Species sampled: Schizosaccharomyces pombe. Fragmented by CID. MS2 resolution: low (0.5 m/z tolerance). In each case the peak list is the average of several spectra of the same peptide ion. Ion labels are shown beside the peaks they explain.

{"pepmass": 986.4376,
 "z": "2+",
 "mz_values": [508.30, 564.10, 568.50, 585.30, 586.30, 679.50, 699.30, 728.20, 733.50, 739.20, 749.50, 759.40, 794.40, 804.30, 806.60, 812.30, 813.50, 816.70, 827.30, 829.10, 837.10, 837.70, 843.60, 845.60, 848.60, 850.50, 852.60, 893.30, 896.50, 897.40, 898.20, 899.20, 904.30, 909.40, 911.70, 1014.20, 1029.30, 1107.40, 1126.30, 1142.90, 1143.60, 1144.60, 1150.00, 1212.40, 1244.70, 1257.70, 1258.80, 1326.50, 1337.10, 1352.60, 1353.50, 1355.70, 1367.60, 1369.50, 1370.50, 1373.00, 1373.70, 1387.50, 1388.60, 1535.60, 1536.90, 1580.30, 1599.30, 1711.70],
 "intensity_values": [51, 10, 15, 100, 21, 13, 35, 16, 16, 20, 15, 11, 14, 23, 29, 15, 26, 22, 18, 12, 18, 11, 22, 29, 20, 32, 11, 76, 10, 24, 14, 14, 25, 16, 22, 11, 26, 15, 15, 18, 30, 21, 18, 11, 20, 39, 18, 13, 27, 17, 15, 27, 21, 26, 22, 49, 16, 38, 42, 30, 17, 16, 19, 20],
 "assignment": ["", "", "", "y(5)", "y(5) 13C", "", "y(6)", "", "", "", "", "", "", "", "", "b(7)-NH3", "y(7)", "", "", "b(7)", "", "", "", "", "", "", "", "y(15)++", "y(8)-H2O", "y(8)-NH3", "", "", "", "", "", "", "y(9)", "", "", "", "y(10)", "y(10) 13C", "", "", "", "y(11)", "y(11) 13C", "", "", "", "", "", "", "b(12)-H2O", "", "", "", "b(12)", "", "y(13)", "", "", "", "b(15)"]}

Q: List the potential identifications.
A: VSSYYDNNDTNNPNLNK, 0.99

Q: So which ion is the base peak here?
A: m/z 585.30 is due to y(5), that is, the last 5 residues (PNLNK), charge 1+.

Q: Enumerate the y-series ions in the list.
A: y5, y6, y7, y9, y10, y11, y13 and y15.